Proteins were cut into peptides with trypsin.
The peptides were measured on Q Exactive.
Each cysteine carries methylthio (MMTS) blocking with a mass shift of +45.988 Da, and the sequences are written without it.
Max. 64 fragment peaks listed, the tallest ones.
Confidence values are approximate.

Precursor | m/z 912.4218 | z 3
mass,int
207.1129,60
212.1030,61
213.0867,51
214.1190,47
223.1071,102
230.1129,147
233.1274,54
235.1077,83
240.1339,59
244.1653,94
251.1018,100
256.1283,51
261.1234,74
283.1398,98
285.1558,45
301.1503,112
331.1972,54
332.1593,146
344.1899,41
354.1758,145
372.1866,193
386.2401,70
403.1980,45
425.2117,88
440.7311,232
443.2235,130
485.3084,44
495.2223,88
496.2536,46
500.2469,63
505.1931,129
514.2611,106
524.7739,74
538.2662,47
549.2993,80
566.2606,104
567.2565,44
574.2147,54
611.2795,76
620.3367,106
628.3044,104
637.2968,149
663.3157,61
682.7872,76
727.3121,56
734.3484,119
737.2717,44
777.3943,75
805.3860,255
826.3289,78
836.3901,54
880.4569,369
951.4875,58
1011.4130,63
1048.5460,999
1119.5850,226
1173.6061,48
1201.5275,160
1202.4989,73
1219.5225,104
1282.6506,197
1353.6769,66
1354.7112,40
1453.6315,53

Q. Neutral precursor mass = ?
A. Using (m/z − 1.00728) × 3, the mass is 2734.244 Da.

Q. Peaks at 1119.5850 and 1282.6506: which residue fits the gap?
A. It works out to 163.0656, which fits tyrosine (Y) (residue mass 163.0633).

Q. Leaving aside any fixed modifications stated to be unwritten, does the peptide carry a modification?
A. The answer is no.

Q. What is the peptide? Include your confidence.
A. SAAAAAANPDYESYAYAPAPYAYAAPK [90%]

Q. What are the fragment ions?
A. 207.1129 -> internal YA-CO | 212.1030 -> b3-H2O+ | 213.0867 -> internal PD | 214.1190 -> internal AAA | 223.1071 -> internal SY-CO | 230.1129 -> b3+ | 233.1274 -> internal PY-CO | 235.1077 -> internal YA | 240.1339 -> internal APA | 244.1653 -> y2+ | 251.1018 -> internal SY | 261.1234 -> internal PY | 283.1398 -> b4-H2O+ | 285.1558 -> internal AAAA | 301.1503 -> b4+ | 332.1593 -> internal YAP | 344.1899 -> a5+ | 354.1758 -> b5-H2O+ | 372.1866 -> b5+ | 386.2401 -> y4+ | 403.1980 -> internal AYAP | 425.2117 -> b6-H2O+ | 440.7311 -> y8++ | 443.2235 -> b6+ | 495.2223 -> internal PYAY | 496.2536 -> b7-H2O+ | 500.2469 -> internal PAPYA | 505.1931 -> internal PDYE | 514.2611 -> b7+ | 524.7739 -> y10++ | 549.2993 -> y5+ | 566.2606 -> internal PYAYA | 611.2795 -> b8-NH3+ | 620.3367 -> y6+ | 628.3044 -> b8+ | 637.2968 -> internal PYAYAA | 663.3157 -> internal PAPYAY | 880.4569 -> y8+ | 951.4875 -> y9+ | 1048.5460 -> y10+ | 1119.5850 -> y11+ | 1202.4989 -> b13-NH3+ | 1219.5225 -> b13+ | 1282.6506 -> y12+ | 1353.6769 -> y13+ | 1453.6315 -> b15+

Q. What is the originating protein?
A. Adhesive plaque matrix protein-like (LOC103514031, A0A1S4EHC4), residues 460 to 486 (shared; other genes: 1).

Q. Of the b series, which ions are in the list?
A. b3, b4, b5, b6, b7, b8, b13 and b15.

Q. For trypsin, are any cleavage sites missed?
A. There are none.

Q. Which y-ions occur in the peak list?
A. y2, y4, y5, y6, y8, y9, y10, y11, y12 and y13.